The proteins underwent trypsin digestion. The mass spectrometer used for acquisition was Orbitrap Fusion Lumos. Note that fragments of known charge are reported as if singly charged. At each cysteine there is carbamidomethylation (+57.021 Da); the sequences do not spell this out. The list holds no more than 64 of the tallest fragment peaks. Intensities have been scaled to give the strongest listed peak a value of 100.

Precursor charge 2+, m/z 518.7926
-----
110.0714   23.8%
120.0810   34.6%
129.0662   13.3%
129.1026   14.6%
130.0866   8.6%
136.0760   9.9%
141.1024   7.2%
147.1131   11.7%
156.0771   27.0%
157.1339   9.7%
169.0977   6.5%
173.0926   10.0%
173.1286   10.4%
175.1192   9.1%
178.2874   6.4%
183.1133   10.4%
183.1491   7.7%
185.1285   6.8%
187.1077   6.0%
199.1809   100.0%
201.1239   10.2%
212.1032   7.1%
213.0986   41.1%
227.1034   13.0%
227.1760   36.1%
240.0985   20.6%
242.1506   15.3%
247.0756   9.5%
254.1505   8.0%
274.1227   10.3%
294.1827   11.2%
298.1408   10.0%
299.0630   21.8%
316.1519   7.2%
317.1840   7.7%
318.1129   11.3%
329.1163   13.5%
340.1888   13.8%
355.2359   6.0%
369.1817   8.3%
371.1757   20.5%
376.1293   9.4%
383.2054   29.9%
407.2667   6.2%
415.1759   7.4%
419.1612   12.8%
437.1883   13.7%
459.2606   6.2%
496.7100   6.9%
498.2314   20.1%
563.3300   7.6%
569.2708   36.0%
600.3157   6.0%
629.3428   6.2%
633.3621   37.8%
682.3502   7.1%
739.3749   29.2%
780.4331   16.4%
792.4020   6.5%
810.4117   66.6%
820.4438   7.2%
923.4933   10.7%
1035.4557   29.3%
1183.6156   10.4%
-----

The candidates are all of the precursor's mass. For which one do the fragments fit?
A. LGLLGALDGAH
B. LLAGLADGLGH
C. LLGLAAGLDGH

Answer: B (LLAGLADGLGH). For the b and y ions, the match counts are 2 for A, 11 for B and 7 for C.

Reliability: near certain, 99%
Marked peaks: {"110.0714": "H immonium", "129.0662": "internal AG", "156.0771": "y1", "157.1339": "internal LA-CO", "185.1285": "internal LA", "199.1809": "a2", "213.0986": "y2", "227.1760": "b2", "242.1506": "internal LAG", "355.2359": "b4", "383.2054": "y4", "498.2314": "y5", "569.2708": "y6", "682.3502": "y7", "739.3749": "y8", "792.4020": "y9-H2O", "810.4117": "y9", "923.4933": "y10"}